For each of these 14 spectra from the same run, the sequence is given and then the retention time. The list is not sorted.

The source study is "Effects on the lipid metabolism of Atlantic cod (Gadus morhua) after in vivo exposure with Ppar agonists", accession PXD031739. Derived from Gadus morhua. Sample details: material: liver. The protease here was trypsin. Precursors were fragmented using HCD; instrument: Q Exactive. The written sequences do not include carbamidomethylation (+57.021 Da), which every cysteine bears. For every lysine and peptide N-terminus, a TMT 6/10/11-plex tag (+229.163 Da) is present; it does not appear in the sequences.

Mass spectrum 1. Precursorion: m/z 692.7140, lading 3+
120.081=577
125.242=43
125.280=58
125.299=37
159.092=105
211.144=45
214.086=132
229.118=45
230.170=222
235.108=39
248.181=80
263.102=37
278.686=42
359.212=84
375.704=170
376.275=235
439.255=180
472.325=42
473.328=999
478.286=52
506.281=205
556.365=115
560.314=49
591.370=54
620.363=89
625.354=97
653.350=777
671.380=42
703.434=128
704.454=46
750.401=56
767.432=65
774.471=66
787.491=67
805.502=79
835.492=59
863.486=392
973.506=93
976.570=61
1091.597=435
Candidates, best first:
1. EFFPLLDFAFM(+15.99)PK, probability 99%
Fragment assignments: 473.33 is y2 | 653.35 is b3 | 120.08 is imm. F | 1091.60 is b7 | 863.49 is b5 | 376.28 is y1 | 230.17 is whole tag | 506.28 is b2 | 439.26 is internal PLLD | 375.70 is y4-NH3^2 | 703.43 is y4-CH4SO | 556.37 is y3-CH4SO | 625.35 is a3 | 620.36 is y3 | 359.21 is b1 | 774.47 is y5-CH4SO | 767.43 is y4 | 976.57 is b6 | 835.49 is a5 | 750.40 is b4 | 478.29 is a2 | 211.14 is internal PL | 229.12 is internal LD | 671.38 is precursor-CH4SO^3 | 235.11 is internal DF-CO | 263.10 is internal DF
Further peaks fit a co-eluting peptide: FTLITWIGENISGLQR [z=3] - 560.31 is y5 | 591.37 is b3 | 704.45 is b4 | 805.50 is b5 | 973.51 is y9
RT (min): 92.6

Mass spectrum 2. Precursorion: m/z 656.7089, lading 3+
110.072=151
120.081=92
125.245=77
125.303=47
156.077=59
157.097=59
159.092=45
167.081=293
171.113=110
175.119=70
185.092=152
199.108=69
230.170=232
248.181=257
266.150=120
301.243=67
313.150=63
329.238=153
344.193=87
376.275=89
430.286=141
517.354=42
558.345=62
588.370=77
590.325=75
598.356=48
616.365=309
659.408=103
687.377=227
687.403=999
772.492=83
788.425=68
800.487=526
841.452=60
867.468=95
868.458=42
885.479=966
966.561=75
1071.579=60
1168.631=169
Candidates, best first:
1. VTWAIPSVPTPSQISR, probability 99%
Fragment assignments: 687.40 is b4 | 885.48 is y8 | 800.49 is b5 | 616.37 is b3 | 167.08 is internal PS-H2O | 230.17 is whole tag | 687.38 is y6 | 1168.63 is y11 | 329.24 is b1 | 185.09 is internal PS | 430.29 is b2 | 171.11 is internal PT-CO | 659.41 is a4 | 867.47 is y8-H2O | 344.19 is y6^2 | 772.49 is a5 | 588.37 is a3 | 590.33 is y5 | 966.56 is b7-H2O | 175.12 is y1 | 199.11 is internal PT | 788.43 is y7 | 301.24 is a1 | 313.15 is internal PSQ | 1071.58 is y10 | 157.10 is internal PS-CO | 598.36 is b3-H2O | 159.09 is imm. W | 868.46 is y8-NH3
RT (min): 76.8

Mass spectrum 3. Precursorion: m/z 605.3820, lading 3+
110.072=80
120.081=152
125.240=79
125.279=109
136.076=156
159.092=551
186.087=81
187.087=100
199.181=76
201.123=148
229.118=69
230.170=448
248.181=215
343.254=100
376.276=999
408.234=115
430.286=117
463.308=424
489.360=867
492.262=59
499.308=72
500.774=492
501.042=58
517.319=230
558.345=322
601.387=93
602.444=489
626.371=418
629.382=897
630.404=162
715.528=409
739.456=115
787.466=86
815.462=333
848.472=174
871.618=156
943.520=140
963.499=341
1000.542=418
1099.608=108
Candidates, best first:
1. LSQAWQGVLLLK, probability 99%
Fragment assignments: 376.28 is y1 | 629.38 is b4 | 489.36 is y2 | 159.09 is imm. W | 602.44 is y3 | 230.17 is whole tag | 1000.54 is b7 | 715.53 is y4 | 815.46 is b5 | 558.35 is b3 | 871.62 is y6 | 943.52 is b6 | 430.29 is b2 | 1099.61 is b8 | 343.25 is b1 | 601.39 is a4 | 787.47 is a5 | 186.09 is internal QG
RT (min): 83.2

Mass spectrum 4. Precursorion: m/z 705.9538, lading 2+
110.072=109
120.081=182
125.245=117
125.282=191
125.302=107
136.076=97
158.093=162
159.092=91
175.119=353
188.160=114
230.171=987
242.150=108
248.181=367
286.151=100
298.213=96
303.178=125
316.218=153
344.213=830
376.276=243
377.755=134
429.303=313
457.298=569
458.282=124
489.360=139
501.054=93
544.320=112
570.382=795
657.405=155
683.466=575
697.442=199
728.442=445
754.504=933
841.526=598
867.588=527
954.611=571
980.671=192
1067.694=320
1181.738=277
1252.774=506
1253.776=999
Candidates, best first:
1. NLLIALLQAGR, probability 99%
Fragment assignments: 230.17 is whole tag | 754.50 is b5 | 344.21 is b1 | 570.38 is b3 | 841.53 is y8 | 683.47 is b4 | 954.61 is y9 | 457.30 is b2 | 867.59 is b6 | 728.44 is y7 | 175.12 is y1 | 1067.69 is y10 | 429.30 is a2 | 697.44 is precursor-NH3^2 | 980.67 is b7 | 158.09 is y1-NH3 | 657.41 is y6 | 316.22 is a1 | 303.18 is y3 | 544.32 is y5 | 242.15 is internal LQ | 286.15 is y3-NH3 | 298.21 is internal LIA
RT (min): 85.8

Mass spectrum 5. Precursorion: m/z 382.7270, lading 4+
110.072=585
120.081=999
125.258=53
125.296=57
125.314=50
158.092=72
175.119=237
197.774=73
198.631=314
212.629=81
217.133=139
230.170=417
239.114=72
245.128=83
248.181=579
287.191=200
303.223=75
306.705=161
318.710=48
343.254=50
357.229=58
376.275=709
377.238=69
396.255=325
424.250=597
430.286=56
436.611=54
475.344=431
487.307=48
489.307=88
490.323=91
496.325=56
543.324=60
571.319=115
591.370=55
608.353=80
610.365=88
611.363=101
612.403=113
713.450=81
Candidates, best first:
1. GHFPFTHVK, probability 99%
Fragment assignments: 120.08 is imm. F | 376.28 is y1 | 424.25 is b2 | 110.07 is imm. H | 475.34 is y2 | 230.17 is whole tag | 396.26 is a2 | 287.19 is b1 | 306.71 is y3^2 | 217.13 is internal FP-CO | 571.32 is b3 | 612.40 is y3 | 245.13 is internal FP | 713.45 is y4 | 212.63 is b2^2 | 239.11 is internal TH | 543.32 is a3 | 357.23 is y4^2
RT (min): 35.8

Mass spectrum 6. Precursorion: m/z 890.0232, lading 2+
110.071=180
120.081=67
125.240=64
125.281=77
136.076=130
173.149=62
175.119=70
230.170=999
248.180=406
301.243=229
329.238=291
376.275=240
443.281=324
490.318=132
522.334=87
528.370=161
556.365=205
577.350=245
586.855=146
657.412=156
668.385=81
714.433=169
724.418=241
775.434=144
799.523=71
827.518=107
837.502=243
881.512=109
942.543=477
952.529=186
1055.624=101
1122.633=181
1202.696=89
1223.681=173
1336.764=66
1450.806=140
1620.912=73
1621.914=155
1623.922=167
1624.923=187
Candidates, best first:
1. VNLTGIDIFSNK, probability 99%
Fragment assignments: 230.17 is whole tag | 942.54 is b7 | 443.28 is b2 | 329.24 is b1 | 577.35 is y3 | 837.50 is y5 | 724.42 is y4 | 376.28 is y1 | 301.24 is a1 | 556.37 is b3 | 952.53 is y6 | 1122.63 is y8 | 1223.68 is y9 | 714.43 is b5 | 528.37 is a3 | 657.41 is b4 | 1450.81 is y11 | 490.32 is y2 | 881.51 is precursor-NH3^2 | 827.52 is b6 | 1055.62 is b8 | 1202.70 is b9 | 799.52 is a6 | 120.08 is imm. F | 1336.76 is y10
RT (min): 79.2

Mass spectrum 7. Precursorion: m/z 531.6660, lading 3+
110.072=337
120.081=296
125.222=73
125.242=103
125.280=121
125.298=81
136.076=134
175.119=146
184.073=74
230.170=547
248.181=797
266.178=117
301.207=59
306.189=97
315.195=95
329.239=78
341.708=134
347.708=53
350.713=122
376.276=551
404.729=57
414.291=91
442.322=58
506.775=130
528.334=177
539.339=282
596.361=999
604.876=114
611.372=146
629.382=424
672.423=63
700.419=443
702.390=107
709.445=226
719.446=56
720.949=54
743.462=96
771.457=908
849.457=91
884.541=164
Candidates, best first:
1. ALNTAALLGYK, probability 99%
Fragment assignments: 596.36 is y3 | 771.46 is b6 | 376.28 is y1 | 230.17 is whole tag | 700.42 is b5 | 629.38 is b4 | 539.34 is y2 | 709.45 is y4 | 528.33 is b3 | 884.54 is b7 | 611.37 is b4-H2O | 136.08 is imm. Y | 743.46 is a6 | 414.29 is b2 | 672.42 is a5 | 301.21 is b1
RT (min): 71.4

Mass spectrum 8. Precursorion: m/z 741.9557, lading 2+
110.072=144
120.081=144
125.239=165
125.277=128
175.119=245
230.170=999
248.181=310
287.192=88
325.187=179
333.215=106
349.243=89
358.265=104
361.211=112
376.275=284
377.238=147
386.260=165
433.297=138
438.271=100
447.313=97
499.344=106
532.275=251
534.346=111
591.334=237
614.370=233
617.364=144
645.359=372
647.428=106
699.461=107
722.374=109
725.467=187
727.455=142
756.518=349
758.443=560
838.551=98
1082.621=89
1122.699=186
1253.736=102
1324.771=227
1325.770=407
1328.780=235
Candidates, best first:
1. MGNILPLNLIR, probability 99%
Fragment assignments: 230.17 is whole tag | 758.44 is b5 | 645.36 is b4 | 532.28 is b3 | 175.12 is y1 | 725.47 is y6 | 1122.70 is y10 | 325.19 is internal PLN | 617.36 is a4 | 361.21 is b1 | 333.22 is a1 | 438.27 is internal NILP | 838.55 is y7 | 1082.62 is b8
RT (min): 81.4

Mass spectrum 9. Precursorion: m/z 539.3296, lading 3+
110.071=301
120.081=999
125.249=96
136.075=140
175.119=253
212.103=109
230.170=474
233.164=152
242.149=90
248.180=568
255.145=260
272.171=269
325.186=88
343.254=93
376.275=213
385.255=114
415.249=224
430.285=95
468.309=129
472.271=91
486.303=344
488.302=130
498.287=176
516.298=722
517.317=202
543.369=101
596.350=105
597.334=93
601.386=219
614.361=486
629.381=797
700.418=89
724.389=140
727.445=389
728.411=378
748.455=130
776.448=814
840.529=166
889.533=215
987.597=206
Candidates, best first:
1. GQTIFIIQTIPR, probability 99%
Fragment assignments: 120.08 is imm. F | 776.45 is b5 | 629.38 is b4 | 516.30 is b3 | 614.36 is y5 | 230.17 is whole tag | 727.45 is y6 | 486.30 is y4 | 272.17 is y2 | 255.15 is y2-NH3 | 175.12 is y1 | 415.25 is b2 | 601.39 is a4 | 889.53 is b6 | 987.60 is y8 | 498.29 is b3-H2O | 840.53 is y7 | 488.30 is a3 | 748.46 is a5 | 385.26 is y3 | 596.35 is y5-H2O | 597.33 is y5-NH3 | 242.15 is internal IQ
RT (min): 73.9

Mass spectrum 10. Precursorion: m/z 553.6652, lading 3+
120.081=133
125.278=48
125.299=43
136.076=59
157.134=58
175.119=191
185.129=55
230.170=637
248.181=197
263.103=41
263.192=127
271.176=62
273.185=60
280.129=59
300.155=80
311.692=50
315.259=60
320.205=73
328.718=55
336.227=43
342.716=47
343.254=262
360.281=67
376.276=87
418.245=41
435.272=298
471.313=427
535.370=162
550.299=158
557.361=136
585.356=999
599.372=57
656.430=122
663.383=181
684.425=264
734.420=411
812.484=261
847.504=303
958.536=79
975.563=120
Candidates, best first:
1. LQNVQIALDFLR, probability 99%
Fragment assignments: 585.36 is b3 | 230.17 is whole tag | 471.31 is b2 | 734.42 is y6 | 847.50 is y7 | 435.27 is y3 | 684.43 is b4 | 343.25 is b1 | 812.48 is b5 | 175.12 is y1 | 663.38 is y5 | 550.30 is y4 | 557.36 is a3 | 120.08 is imm. F | 656.43 is a4 | 975.56 is y8 | 300.16 is internal ALD | 958.54 is y8-NH3 | 271.18 is y2-NH3 | 315.26 is a1 | 157.13 is internal IA-CO | 185.13 is internal IA | 263.10 is internal DF | 418.25 is y3-NH3
RT (min): 84.6

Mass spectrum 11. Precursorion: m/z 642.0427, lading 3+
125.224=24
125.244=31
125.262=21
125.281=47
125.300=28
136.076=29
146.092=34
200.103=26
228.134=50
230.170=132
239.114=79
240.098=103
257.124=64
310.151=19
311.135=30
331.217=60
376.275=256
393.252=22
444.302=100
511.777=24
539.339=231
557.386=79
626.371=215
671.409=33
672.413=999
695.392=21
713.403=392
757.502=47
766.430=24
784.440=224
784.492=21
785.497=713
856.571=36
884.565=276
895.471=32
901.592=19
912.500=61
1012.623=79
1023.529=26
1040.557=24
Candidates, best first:
1. TILDLVQQASSYK, probability 99%
Fragment assignments: 672.41 is b4 | 785.50 is b5 | 713.40 is y4 | 884.57 is b6 | 376.28 is y1 | 539.34 is y2 | 784.44 is y5 | 626.37 is y3 | 230.17 is whole tag | 444.30 is b2 | 1012.62 is b7 | 557.39 is b3 | 257.12 is internal QQ | 912.50 is y6 | 331.22 is b1 | 228.13 is internal VQ | 757.50 is a5 | 856.57 is a6 | 895.47 is y6-NH3 | 136.08 is imm. Y | 1023.53 is y7-NH3 | 200.10 is internal QA | 1040.56 is y7 | 766.43 is y5-H2O | 511.78 is y7-H2O^2 | 695.39 is y4-H2O
RT (min): 83.8

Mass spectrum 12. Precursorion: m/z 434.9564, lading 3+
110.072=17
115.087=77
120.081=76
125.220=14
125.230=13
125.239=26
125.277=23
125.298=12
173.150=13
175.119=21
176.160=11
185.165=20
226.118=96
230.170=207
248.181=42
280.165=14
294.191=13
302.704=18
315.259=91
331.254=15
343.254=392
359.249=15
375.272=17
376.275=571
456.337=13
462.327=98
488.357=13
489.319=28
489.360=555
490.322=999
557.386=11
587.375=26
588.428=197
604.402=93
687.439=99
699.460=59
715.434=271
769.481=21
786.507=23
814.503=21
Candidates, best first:
1. LFPQVIK, probability 99%
Fragment assignments: 490.32 is b2 | 376.28 is y1 | 489.36 is y2 | 343.25 is b1 | 715.43 is b4 | 230.17 is whole tag | 588.43 is y3 | 687.44 is a4 | 462.33 is a2 | 226.12 is internal PQ | 315.26 is a1 | 120.08 is imm. F | 699.46 is y4-NH3 | 587.38 is b3 | 786.51 is a5 | 814.50 is b5 | 359.25 is y1-NH3
RT (min): 69.1

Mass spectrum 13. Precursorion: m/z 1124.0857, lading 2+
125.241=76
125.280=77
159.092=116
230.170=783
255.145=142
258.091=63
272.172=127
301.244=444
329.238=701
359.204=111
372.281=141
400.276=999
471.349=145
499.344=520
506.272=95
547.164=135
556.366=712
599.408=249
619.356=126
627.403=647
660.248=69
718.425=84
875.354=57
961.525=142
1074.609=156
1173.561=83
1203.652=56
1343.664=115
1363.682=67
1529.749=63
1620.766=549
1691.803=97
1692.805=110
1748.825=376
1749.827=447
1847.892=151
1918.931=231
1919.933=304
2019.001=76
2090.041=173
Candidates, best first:
1. VAVGAPCCELGWVLFSPR, probability 99%
Fragment assignments: 400.28 is b2 | 230.17 is whole tag | 556.37 is b4 | 329.24 is b1 | 627.40 is b5 | 1620.77 is y13 | 499.34 is b3 | 1749.83 is y15 M+1 | 301.24 is a1 | 1748.83 is y15 | 1919.93 is y17 M+1 | 599.41 is a5 | 1918.93 is y17 | 1074.61 is y9 | 1847.89 is y16 | 471.35 is a3 | 255.15 is y2-NH3 | 961.53 is y8 | 372.28 is a2 | 547.16 is internal PCCE | 272.17 is y2 | 619.36 is y5 | 159.09 is imm. W | 1343.66 is b11 | 359.20 is y3 | 1692.81 is y14 M+1 | 1691.80 is y14 | 506.27 is y4 | 718.43 is y6 | 1173.56 is b9 | 660.25 is internal PCCEL | 1363.68 is y11 | 258.09 is internal PC | 1529.75 is b12 | 1203.65 is y10
RT (min): 84.5

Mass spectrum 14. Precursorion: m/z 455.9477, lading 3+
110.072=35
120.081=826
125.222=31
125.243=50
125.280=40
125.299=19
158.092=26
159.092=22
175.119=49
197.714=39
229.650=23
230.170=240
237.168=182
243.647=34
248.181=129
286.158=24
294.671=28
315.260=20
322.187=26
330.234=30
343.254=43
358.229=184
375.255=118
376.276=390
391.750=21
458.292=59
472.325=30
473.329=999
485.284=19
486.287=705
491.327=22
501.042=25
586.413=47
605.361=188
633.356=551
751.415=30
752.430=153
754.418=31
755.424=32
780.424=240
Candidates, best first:
1. QQFFLPK, probability 99%
Fragment assignments: 473.33 is y2 | 120.08 is imm. F | 486.29 is b2 | 633.36 is b3 | 376.28 is y1 | 780.42 is b4 | 230.17 is whole tag | 605.36 is a3 | 358.23 is b1 | 237.17 is y2^2 | 752.43 is a4 | 458.29 is a2 | 586.41 is y3 | 330.23 is a1
RT (min): 61.8